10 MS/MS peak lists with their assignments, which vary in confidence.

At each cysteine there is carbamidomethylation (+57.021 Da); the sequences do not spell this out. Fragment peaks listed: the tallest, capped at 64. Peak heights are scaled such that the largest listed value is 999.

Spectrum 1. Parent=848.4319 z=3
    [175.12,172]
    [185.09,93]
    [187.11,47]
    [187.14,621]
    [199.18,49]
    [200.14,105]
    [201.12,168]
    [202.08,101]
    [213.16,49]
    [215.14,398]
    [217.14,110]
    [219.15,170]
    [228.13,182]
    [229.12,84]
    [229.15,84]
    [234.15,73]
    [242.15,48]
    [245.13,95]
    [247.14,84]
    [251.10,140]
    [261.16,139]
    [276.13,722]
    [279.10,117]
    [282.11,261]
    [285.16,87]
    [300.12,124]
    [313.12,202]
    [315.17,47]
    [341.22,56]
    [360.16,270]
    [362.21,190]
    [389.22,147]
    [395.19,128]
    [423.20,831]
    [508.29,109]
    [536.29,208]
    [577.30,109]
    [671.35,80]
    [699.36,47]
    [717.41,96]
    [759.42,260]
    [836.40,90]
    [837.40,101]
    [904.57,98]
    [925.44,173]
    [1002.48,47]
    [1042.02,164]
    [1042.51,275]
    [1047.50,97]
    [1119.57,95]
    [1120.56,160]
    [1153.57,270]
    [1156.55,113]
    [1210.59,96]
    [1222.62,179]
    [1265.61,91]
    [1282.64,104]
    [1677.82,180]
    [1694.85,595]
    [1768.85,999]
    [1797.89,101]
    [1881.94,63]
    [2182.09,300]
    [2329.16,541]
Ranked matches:
1) TLFVSNLPFDAKESEIEELFSK [medium, 70%]
Peak identities: 187.14 -> a2, 215.14 -> b2, 234.15 -> y2, 315.17 -> int. SNL, 360.16 -> int. PFD, 362.21 -> b3, 836.40 -> y14 2+, 1042.02 -> y18 2+, 1042.51 -> y18 2+ 13C, 1156.55 -> y20-NH3 2+, 1210.59 -> y10, 1768.85 -> y15, 1881.94 -> y16, 2182.09 -> y19, 2329.16 -> y20

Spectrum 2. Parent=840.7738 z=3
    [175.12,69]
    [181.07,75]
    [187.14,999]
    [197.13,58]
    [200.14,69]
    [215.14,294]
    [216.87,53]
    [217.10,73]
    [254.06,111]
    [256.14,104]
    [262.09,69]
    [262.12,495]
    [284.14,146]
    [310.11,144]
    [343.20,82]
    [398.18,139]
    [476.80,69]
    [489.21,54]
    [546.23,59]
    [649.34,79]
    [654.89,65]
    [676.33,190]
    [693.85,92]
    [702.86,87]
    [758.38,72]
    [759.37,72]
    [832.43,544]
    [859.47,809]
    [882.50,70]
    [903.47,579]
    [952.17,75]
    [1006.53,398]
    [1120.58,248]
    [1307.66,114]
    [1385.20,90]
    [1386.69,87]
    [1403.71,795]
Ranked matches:
1) [Carbamyl]-HEPVGLVGAITPWNFPLNMASVK [low, 40%]
Peak identities: 181.07 -> b1, 187.14 -> int. IT-CO, 197.13 -> int. PV, 215.14 -> int. IT, 256.14 -> int. PW-CO, 262.12 -> int. NF, 284.14 -> int. PW, 310.11 -> b2, 398.18 -> int. PWN, 676.33 -> b6, 693.85 -> y12-NH3 2+, 832.43 -> b8, 859.47 -> y8, 903.47 -> b9, 1006.53 -> y9, 1120.58 -> y10, 1386.69 -> y12-NH3, 1403.71 -> y12

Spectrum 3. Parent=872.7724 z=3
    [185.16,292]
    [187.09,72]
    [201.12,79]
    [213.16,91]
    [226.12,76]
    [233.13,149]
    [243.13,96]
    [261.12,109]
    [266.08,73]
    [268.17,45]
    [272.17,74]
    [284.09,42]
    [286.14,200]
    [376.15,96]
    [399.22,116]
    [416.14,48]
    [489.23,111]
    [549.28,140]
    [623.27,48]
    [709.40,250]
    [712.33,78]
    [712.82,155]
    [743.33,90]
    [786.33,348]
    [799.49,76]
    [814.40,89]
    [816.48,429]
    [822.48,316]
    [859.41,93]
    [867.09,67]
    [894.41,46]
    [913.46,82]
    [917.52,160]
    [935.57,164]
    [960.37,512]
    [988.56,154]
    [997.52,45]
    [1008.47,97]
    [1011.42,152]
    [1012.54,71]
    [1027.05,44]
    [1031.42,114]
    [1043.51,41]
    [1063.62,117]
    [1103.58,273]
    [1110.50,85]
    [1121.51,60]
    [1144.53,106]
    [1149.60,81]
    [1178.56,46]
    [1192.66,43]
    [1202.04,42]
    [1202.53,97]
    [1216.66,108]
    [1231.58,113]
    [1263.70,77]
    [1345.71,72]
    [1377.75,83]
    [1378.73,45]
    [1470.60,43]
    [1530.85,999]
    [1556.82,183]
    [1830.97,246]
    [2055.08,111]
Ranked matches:
1) [Carbamyl]-WAGHQYPQVENAEQLLSTAFRK [medium, 75%]
Peak identities: 623.27 -> b5, 709.40 -> y6, 712.82 -> b12 2+, 786.33 -> b6, 822.48 -> y7, 867.09 -> precursor-NH3 3+, 935.57 -> y8, 997.52 -> y17 2+, 1011.42 -> b8, 1063.62 -> y9, 1110.50 -> b9, 1149.60 -> y20-H2O 2+, 1192.66 -> y10, 1263.70 -> y11, 1377.75 -> y12, 1830.97 -> y16

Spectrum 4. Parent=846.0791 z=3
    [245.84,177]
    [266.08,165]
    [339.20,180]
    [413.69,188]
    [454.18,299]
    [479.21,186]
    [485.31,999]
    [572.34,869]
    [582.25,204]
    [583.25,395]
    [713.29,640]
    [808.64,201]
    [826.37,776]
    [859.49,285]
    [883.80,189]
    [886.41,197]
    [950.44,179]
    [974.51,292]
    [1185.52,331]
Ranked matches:
1) [Carbamyl]-HMAAMQIMLDYLTDSSISPLQK [low, 40%]
Peak identities: 339.20 -> int. PLQ, 413.69 -> b7 2+, 454.18 -> b4, 479.21 -> b8 2+, 485.31 -> y4, 572.34 -> y5, 713.29 -> b6, 826.37 -> b7, 859.49 -> y8, 974.51 -> y9, 1185.52 -> b10

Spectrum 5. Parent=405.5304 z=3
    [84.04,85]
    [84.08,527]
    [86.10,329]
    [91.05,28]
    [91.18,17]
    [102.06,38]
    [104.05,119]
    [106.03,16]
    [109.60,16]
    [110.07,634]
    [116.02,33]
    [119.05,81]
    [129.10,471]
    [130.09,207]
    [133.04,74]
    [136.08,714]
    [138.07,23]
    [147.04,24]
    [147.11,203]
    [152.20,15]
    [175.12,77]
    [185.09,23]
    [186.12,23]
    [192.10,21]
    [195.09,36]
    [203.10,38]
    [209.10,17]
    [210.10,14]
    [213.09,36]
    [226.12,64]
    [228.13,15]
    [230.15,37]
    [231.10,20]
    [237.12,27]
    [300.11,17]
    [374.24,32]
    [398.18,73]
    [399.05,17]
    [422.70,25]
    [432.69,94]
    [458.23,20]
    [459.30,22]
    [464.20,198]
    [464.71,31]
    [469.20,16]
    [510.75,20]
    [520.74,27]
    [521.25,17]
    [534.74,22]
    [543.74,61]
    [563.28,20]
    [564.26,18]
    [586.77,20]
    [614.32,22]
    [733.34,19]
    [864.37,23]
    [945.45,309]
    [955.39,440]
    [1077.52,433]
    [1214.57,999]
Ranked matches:
1) HGMRPSECLK [high, 98%]
Precursor error: -0.2 ppm | Bond coverage: 5 of 9 | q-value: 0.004
Peak identities: 84.04 -> imm E-H2O, 84.08 -> imm K-NH3, 86.10 -> imm L/I, 102.06 -> imm E, 104.05 -> imm M, 110.07 -> imm H, 129.10 -> y1-H2O, 130.09 -> y1-NH3, 133.04 -> imm C(cam), 147.11 -> y1, 195.09 -> b2, 398.18 -> b7 2+, 469.20 -> b8-H2O 2+, 510.75 -> y8 2+, 534.74 -> b9 2+, 955.39 -> b8, 1077.52 -> y9, 1214.57 -> precursor

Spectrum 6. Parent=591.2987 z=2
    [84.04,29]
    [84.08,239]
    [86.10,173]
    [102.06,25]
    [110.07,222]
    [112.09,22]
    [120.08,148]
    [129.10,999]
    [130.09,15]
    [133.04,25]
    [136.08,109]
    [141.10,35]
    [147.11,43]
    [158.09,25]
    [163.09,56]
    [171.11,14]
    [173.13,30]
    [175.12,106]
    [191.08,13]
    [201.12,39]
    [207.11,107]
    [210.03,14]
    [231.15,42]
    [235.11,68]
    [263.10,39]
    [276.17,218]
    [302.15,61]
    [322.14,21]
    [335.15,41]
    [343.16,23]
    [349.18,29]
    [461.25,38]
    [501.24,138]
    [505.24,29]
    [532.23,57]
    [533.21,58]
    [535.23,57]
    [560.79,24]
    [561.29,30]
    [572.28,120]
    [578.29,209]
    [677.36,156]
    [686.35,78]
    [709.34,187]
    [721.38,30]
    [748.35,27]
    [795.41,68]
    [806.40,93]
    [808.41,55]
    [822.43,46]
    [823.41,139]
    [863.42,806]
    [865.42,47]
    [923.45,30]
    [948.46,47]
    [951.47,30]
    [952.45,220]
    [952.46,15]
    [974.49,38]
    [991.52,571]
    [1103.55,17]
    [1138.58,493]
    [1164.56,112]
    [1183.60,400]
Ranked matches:
1) [Carbamyl]-FKGEVTQSSR [fairly high, 85%]
Precursor error: -0.7 ppm | Bond coverage: 7 of 9 | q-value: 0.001
Peak identities: 84.04 -> imm E-H2O, 84.08 -> imm K-NH3, 102.06 -> imm E, 112.09 -> imm R-NH3, 120.08 -> imm F, 158.09 -> y1-NH3, 163.09 -> a1, 175.12 -> y1, 191.08 -> b1, 302.15 -> b2-NH3, 349.18 -> y3, 505.24 -> b4, 578.29 -> y5, 677.36 -> y6, 806.40 -> y7, 863.42 -> y8, 974.49 -> y9-NH3, 991.52 -> y9

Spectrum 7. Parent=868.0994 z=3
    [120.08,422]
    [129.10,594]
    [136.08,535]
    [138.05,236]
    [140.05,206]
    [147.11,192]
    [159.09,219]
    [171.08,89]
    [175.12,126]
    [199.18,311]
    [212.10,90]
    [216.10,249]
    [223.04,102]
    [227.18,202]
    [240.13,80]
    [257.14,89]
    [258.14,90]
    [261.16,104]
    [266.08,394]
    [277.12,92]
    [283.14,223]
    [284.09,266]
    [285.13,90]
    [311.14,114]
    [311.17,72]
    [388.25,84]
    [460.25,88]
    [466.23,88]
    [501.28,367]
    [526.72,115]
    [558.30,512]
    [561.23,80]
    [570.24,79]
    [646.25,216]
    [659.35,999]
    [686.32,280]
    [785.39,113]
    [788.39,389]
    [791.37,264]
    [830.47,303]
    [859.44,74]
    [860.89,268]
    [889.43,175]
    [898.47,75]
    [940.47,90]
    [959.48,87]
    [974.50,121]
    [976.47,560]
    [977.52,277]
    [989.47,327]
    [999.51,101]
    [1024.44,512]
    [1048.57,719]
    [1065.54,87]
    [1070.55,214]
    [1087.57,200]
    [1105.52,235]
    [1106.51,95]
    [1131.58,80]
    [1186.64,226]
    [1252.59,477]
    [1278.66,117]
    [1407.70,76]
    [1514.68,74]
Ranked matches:
1) ILGFDKENGIVYFESTETGPTQR at M+1 [high, 99%]
Bond coverage: 13 of 22 | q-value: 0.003
Peak identities: 120.08 -> imm F, 136.08 -> imm Y, 175.12 -> y1, 199.18 -> a2, 227.18 -> b2, 240.13 -> int. KE-H2O, 258.14 -> int. KE, 277.12 -> int. FE, 283.14 -> int. YF-CO, 311.14 -> int. YF, 501.28 -> y4, 558.30 -> y5, 659.35 -> y6, 788.39 -> y7, 889.43 -> y8, 974.50 -> b9, 976.47 -> y9, 1070.55 -> b10-NH3, 1087.57 -> b10, 1105.52 -> y10, 1186.64 -> b11, 1252.59 -> y11

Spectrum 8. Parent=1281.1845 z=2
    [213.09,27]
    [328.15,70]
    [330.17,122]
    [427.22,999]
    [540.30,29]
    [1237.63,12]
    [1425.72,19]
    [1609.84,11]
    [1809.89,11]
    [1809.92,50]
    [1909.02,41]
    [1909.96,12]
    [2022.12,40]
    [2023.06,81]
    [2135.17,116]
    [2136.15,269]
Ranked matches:
1) VQFADASVSNGVLHAIEAVLLPPDV [fairly high, 90%]
Precursor error: +0.3 ppm | Bond coverage: 7 of 24 | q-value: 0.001
Peak identities: 213.09 -> int. PD, 330.17 -> y3, 427.22 -> y4, 540.30 -> y5, 1425.72 -> b14, 1609.84 -> b16, 1809.92 -> b18, 1909.02 -> b19, 2135.17 -> b21

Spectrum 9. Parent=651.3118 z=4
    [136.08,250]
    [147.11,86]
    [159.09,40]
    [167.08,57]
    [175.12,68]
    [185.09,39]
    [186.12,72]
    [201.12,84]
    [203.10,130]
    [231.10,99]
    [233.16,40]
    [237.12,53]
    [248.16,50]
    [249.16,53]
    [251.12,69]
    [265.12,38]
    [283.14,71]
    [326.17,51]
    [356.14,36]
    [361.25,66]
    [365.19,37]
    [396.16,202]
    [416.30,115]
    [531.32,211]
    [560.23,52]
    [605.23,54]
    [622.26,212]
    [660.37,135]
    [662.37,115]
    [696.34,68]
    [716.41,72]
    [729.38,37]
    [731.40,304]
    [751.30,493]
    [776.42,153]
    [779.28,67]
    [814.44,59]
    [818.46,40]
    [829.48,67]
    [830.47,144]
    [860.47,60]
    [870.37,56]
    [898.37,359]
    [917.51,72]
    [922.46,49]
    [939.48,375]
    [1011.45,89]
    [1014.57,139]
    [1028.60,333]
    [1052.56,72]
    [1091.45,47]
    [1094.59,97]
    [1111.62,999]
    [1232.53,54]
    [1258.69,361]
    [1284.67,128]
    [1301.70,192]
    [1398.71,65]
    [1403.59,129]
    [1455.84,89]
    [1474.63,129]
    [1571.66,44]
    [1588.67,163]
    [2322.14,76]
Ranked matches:
1) N[Deamidated]HCGTHAPGWLNGANPSVAEGIVSR [fairly high, 90%]
Precursor error: +1.5 ppm | Bond coverage: 12 of 24 | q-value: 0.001
Peak identities: 159.09 -> imm W, 175.12 -> y1, 283.14 -> int. ANP, 531.32 -> y5, 560.23 -> b10 2+, 660.37 -> y6, 731.40 -> y7, 751.30 -> a7, 779.28 -> b7, 830.47 -> y8, 917.51 -> y9, 939.48 -> y19-NH3 2+, 1014.57 -> y10, 1232.53 -> b11, 1403.59 -> b13, 1474.63 -> b14, 1571.66 -> b15-NH3, 1588.67 -> b15

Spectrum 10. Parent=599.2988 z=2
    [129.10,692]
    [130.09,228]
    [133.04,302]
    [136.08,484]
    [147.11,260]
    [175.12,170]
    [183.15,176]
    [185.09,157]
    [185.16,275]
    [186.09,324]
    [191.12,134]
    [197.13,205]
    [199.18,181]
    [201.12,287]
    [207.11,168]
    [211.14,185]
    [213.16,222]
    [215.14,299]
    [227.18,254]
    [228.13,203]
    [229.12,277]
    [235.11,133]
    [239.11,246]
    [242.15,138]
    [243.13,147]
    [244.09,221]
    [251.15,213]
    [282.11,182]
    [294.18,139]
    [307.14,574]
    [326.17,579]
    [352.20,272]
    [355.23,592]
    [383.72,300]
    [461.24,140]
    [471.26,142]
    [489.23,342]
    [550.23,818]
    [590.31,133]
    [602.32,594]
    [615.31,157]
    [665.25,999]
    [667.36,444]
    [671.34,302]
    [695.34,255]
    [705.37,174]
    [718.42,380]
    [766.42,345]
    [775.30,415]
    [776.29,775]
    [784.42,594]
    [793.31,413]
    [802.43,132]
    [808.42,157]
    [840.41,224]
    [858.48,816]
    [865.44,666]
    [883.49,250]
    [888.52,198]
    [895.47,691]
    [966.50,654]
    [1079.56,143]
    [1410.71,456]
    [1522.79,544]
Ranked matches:
1) [Carbamyl]-AAFGLSQEGFK [very low, 35%]
Peak identities: 129.10 -> y1-H2O, 130.09 -> y1-NH3, 147.11 -> y1, 186.09 -> b2, 294.18 -> y2, 695.34 -> y6, 808.42 -> y7, 865.44 -> y8

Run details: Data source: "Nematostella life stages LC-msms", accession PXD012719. Organism of origin: Nematostella vectensis. Enzyme used for proteolysis: trypsin. Instrument for these spectra: Q Exactive. Where isotope peaks gave a fragment's charge, it was converted to its singly charged m/z.